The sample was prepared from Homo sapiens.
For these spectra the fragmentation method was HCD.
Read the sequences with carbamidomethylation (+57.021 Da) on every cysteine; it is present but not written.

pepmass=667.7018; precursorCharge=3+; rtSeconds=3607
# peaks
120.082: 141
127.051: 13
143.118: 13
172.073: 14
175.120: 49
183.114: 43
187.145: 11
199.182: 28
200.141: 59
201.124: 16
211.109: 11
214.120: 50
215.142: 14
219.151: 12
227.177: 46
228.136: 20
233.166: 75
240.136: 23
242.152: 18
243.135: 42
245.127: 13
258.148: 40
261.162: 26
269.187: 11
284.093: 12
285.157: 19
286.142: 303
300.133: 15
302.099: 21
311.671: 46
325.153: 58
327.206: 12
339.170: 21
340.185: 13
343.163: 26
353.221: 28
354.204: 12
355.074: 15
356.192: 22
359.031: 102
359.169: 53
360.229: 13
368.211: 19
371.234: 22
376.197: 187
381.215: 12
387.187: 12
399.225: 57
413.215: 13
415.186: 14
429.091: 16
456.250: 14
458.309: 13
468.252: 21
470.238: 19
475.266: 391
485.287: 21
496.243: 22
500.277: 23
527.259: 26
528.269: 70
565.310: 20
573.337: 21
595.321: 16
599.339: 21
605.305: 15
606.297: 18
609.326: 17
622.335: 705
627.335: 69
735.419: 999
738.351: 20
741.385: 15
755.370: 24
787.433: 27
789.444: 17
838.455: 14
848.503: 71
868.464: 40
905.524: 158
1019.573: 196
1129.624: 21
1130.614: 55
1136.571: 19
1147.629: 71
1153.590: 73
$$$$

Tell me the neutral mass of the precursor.
2000.084 Da, from (m/z − 1.00728) × 3.

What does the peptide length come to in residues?
Its length is 18 residues.

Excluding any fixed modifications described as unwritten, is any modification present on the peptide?
Nope.

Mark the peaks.
175.120 = y_1 +R | 376.197 = y_3 +NS | 475.266 = y_4 +V | 622.335 = y_5 +F | 311.671 = y_5++ | 735.419 = y_6 +L | 368.211 = y_6++ | 848.503 = y_7 +I | 905.524 = y_8 +G | 1019.573 = y_9 +N | 1147.629 = y_10 +Q | 286.142 = b_3 +GDL | 399.225 = b_4 +L | 528.269 = b_5 +E | 627.335 = b_6 +V | 741.385 = b_7 +N | 1153.590 = b_11 | 245.127 = y_2-NH3 | 359.169 = y_3-NH3 | 605.305 = y_5-NH3 | 1129.624 = y_10-H2O | 1130.614 = y_10-NH3 | 565.310 = y_10-H2O++ | 381.215 = b_4-H2O | 609.326 = b_6-H2O | 1136.571 = b_11-NH3 | 258.148 = a_3 | 371.234 = a_4 | 500.277 = a_5 | 599.339 = a_6 | 172.073 = int. NG | 199.182 = int. LL-CO | 200.141 = int. NL-CO | 214.120 = int. VN | 215.142 = int. LE-CO | 227.177 = int. LL | 228.136 = int. NL | 233.166 = int. LF-CO | 242.152 = int. LQ | 243.135 = int. LE | 261.162 = int. LF | 285.157 = int. NGI | 300.133 = int. QNG | 325.153 = int. EVN-H2O | 327.206 = int. VNL | 343.163 = int. EVN | 360.229 = int. LFV | 413.215 = int. LQNG | 456.250 = int. LEVN | 470.238 = int. NLQN | 120.082 = F immonium

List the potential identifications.
1. GDLLEVNLQNGILFVNSR | 99%

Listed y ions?
y1, y3, y4, y5, y6, y7, y8, y9 and y10.

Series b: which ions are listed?
b3, b4, b5, b6, b7 and b11.

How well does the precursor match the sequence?
That is an error of +7.2 ppm, since the calculated m/z is 667.6970.

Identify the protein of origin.
Protocadherin alpha-10 (PCDHA10, Q9Y5I2), residues 71 to 88 (other genes whose proteins hold it: 8).